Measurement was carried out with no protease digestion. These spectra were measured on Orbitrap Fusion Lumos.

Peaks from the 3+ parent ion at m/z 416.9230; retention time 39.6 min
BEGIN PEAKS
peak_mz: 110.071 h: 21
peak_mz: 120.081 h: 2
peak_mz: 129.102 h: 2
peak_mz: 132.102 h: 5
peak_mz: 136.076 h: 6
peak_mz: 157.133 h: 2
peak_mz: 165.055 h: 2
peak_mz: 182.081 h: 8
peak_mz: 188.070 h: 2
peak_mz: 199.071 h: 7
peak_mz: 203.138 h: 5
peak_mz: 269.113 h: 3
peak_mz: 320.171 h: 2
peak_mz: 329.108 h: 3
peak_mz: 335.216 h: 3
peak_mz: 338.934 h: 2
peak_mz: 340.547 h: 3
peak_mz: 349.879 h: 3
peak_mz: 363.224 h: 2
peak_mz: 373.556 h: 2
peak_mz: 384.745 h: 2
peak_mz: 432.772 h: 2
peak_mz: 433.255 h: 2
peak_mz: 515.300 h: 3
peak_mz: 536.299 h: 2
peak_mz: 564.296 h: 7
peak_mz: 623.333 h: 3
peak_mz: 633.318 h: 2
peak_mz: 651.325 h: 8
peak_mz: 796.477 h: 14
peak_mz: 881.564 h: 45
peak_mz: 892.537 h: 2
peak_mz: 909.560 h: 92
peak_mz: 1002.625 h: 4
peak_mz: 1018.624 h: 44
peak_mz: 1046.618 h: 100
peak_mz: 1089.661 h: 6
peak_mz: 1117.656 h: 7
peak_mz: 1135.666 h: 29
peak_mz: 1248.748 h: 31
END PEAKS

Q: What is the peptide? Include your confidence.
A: RLAVREAIHAL 99%

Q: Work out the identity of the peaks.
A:
y1	132.10
y2	203.14
b6^2	363.22
b7	796.48
b8	909.56
b9	1046.62
b10	1117.66
b8-NH3	892.54
b9-NH3^2	515.30
a8	881.56
a9	1018.62
a10	1089.66
parent	1248.75
imm. H	110.07

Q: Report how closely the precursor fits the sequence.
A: That is an error of +0.7 ppm, since the calculated m/z is 416.9227.

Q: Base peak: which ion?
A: Assignment for m/z 1046.618: b9, i.e. the first 9 residues (RLAVREAIH), charge 1+.